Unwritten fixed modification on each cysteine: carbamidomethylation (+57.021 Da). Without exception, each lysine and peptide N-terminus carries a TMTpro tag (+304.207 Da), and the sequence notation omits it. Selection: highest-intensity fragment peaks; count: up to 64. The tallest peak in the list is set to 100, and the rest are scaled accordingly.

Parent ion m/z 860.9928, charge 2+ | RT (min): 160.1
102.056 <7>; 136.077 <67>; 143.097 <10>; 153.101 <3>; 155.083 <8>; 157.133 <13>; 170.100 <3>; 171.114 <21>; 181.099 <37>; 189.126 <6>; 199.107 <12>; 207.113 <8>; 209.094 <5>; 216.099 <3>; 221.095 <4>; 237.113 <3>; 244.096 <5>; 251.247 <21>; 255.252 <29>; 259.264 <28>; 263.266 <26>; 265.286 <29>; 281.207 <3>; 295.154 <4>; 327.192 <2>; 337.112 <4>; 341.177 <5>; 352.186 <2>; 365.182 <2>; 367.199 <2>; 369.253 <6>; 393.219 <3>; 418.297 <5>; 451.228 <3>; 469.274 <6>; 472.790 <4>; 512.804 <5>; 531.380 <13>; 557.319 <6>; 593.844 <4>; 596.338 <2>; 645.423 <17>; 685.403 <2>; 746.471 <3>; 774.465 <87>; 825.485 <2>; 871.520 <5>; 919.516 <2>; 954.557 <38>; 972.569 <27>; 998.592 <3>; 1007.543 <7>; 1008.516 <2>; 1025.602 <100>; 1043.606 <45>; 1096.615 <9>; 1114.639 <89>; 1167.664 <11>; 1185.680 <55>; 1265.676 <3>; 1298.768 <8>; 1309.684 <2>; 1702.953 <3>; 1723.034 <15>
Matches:
* IINEPTAAAIAYGL, 99%
Mods: only the fixed ones; Calculated mass: 1719.9732 Da; Precursor mass error: -1.2 ppm; Share of listed intensity explained: 64%; Bond coverage: 12 of 13; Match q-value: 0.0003; Neutral mass: 1719.971 Da; Termini: one end was not made by the enzyme; Stretches of unproven order: G13-L14
Peak labels:
| m/z | ion |
|---|---|
| 102.056 | imm E |
| 136.077 | imm Y |
| 171.114 | y2-H2O |
| 189.126 | y2 |
| 199.107 | int PT |
| 352.186 | y3 |
| 418.297 | b1 |
| 531.380 | b2 |
| 645.423 | b3 |
| 746.471 | a4 |
| 774.465 | b4 |
| 871.520 | b5 |
| 954.557 | b6-H2O |
| 972.569 | b6 |
| 1025.602 | b7-H2O |
| 1043.606 | b7 |
| 1114.639 | b8 |
| 1167.664 | b9-H2O |
| 1185.680 | b9 |
| 1298.768 | b10 |

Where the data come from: Sample species: Cricetulus griseus. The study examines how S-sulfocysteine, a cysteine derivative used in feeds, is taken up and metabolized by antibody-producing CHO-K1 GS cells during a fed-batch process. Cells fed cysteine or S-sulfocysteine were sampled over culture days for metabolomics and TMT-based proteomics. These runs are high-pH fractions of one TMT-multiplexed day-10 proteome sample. Sample conditions: run type: fraction series; strain: CHO-K1 GS; material: cells; extract: tryptic peptides, high pH reversed-phase fraction; fraction: fraction 3. The peptides come from proteins digested with trypsin. Spectrometer: timsTOF Pro.